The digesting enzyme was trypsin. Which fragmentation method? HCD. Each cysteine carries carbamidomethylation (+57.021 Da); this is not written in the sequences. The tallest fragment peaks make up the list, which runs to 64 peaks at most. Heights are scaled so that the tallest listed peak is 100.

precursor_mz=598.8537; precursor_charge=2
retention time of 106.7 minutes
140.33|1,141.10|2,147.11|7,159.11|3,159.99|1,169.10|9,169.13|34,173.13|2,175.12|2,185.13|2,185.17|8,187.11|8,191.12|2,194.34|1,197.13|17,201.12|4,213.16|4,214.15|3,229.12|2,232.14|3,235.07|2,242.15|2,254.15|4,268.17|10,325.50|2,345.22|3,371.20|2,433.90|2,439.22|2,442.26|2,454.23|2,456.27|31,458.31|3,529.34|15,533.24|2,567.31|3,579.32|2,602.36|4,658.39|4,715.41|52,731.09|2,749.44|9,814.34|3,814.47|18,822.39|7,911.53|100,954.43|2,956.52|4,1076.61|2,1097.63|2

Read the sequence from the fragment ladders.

The precursor m/z of 598.8537 at charge 2+ translates to a neutral mass of 1195.693 Da.

y ions: C-terminus first, starting mass water plus a proton (19.018):
y1 175.12: +156.10 = R
y2 232.14: +57.02 = G
y3 345.22: +113.08 = L/I
y4 458.31: +113.09 = L/I
y5 529.34: +71.03 = A
y6 658.39: +129.05 = E
y7 715.41: +57.02 = G
y8 814.47: +99.06 = V
y9 911.53: +97.06 = P
y11 1097.63: +186.10 = a gap (could be S + V, in either order)
Subtract the last y ion from the whole peptide (MH+): 99.07 = V

These steps get as far as V(186.10 Da)PVGEALLGR, leaving the gaps open. Mass does not tell L from I, so L stands for either.

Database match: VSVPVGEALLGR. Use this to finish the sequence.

SV weighs 186.100, for the gap of 186.10.
Total: 1195.692 Da calculated, 1195.693 Da from the precursor.

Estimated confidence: near certain, 99%
Assignments: y9+ (911.53), y7+ (715.41), int VP-CO (169.13), y9++ (456.27), y8+ (814.47), int VP (197.13), y5+ (529.34), b3-H2O+ (268.17), b2-H2O+ (169.10), b2+ (187.11), int PVG (254.15), y6+ (658.39), a2+ (159.11), y3+ (345.22), y2+ (232.14), y4+ (458.31), int PVGEAL (567.31), y11+ (1097.63), y1+ (175.12), int PVGEA (454.23), int AL (185.13)